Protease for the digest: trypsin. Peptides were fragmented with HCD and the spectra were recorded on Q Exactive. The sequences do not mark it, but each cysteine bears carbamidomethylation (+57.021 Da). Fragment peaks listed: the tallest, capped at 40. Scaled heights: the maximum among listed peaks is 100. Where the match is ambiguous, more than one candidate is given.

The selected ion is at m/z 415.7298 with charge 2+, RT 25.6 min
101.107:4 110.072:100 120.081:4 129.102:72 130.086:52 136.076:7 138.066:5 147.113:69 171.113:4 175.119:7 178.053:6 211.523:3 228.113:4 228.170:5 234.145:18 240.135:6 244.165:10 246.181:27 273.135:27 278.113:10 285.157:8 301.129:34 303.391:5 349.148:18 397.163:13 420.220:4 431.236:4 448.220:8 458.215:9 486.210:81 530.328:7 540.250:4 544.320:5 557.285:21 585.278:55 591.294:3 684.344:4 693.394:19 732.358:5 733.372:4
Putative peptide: HYNAVVK - near certain, 99%
Chemical formula: C38H59N11O10; Calculated monoisotopic mass: 829.4446 Da; Matched intensity: 87%; Precursor neutral mass: 829.445 Da; Order not shown by the fragments: N3-A4
Explained peaks:
101.107 4 immonium K
110.072 100 immonium H
120.081 4 unknown
129.102 72 y1-H2O
130.086 52 y1-NH3
136.076 7 immonium Y
138.066 5 unknown
147.113 69 y1
171.113 4 internal AV
175.119 7 unknown
178.053 6 unknown
211.523 3 unknown
228.113 4 unknown
228.170 5 y2-H2O
234.145 18 unknown
240.135 6 unknown
244.165 10 unknown
246.181 27 y2
273.135 27 a2
278.113 10 internal YN
285.157 8 internal NAV
301.129 34 b2
303.391 5 unknown
349.148 18 internal YNA
397.163 13 b3-H2O
420.220 4 unknown
431.236 4 unknown
448.220 8 internal YNAV
458.215 9 a4
486.210 81 b4
530.328 7 y5
540.250 4 unknown
544.320 5 unknown
557.285 21 a5
585.278 55 b5
591.294 3 unknown
684.344 4 b6
693.394 19 y6
732.358 5 unknown
733.372 4 unknown